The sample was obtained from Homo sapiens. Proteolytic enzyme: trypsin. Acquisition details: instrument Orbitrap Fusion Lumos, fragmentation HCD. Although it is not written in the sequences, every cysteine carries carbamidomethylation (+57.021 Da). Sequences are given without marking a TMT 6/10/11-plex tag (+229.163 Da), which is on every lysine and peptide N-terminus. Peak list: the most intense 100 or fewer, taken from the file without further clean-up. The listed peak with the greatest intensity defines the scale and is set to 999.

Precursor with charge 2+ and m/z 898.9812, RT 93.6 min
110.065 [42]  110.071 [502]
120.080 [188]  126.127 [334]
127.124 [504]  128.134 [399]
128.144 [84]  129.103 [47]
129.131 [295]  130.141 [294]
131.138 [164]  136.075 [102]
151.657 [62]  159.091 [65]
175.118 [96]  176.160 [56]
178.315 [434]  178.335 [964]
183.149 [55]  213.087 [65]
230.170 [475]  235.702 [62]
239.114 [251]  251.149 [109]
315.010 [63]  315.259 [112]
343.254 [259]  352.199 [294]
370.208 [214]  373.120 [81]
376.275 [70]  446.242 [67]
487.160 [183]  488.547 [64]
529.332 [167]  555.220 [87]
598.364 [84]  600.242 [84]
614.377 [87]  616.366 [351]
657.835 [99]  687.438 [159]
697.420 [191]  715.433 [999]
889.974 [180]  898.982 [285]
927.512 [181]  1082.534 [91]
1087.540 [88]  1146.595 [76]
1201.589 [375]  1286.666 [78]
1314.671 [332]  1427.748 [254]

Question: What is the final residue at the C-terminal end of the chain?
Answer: L/I (leucine or isoleucine).

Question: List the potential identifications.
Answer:
1) LWSVPDCNLLHTL | near certain

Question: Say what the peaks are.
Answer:
- 110.071: Imm-H
- 126.127: tag reporter
- 127.124: tag reporter
- 128.134: tag reporter
- 129.131: tag reporter
- 130.141: tag reporter
- 131.138: tag reporter
- 159.091: Imm-W
- 213.087: internal-PD
- 230.170: tag ion
- 239.114: internal-HT
- 251.149: internal-LH
- 315.259: a1+
- 343.254: b1+
- 352.199: y3-H2O+
- 370.208: y3+
- 373.120: internal-PDC
- 487.160: internal-PDCN
- 529.332: b2+
- 600.242: internal-PDCNL
- 616.366: b3+
- 687.438: a4+
- 697.420: b4-H2O+
- 715.433: b4+
- 889.974: p-H2O++
- 898.982: p++
- 927.512: b6+
- 1082.534: y9+
- 1087.540: b7+
- 1201.589: b8+
- 1286.666: a9+
- 1314.671: b9+
- 1427.748: b10+